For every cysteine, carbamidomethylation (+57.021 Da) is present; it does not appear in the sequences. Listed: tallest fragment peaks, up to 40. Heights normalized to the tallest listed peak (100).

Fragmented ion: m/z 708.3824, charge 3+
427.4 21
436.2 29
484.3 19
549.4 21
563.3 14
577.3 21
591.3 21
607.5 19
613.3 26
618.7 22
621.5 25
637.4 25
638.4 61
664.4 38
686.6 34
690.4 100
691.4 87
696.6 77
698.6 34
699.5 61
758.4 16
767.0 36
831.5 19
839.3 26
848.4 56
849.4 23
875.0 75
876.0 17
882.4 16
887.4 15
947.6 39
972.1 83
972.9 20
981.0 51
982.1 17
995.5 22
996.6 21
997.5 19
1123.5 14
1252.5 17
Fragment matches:
y7 2+ 436.2
y10 2+ +FQE 638.4
y12 2+ +QE 767.0
y13 2+ +E 831.5
y14 2+ +S 875.0
b5 591.3
b7 +QE 848.4
b8 +F 995.5
b9 +Q 1123.5
b10 +E 1252.5
b16 2+ 972.1
y4-NH3 484.3
y5-NH3 613.3
a5 563.3
b15-NH3 2+ or b15-H2O 2+ 882.4
b7 isotope 849.4
Candidate peptides: {"IVR[Label:13C(6)]SEQEFQEQLESAR[Label:13C(6)]R[Label:13C(6)]": "99%"}
Calculated monoisotopic mass: 2122.1265 Da; Error: -0.5 ppm; Explained intensity: 39%; Bond coverage: 8 of 16; Observed mass: 2122.125 Da

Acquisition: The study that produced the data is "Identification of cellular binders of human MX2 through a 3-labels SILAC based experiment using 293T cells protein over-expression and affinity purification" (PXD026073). The sample was prepared from Homo sapiens. Recorded for this sample: strain: 293T; material: cell lysate; extract: streptavidin affinity purification. Protein cleavage by trypsin. Instrument | LTQ Orbitrap Velos. Expect fragment mass errors of up to 0.5 m/z.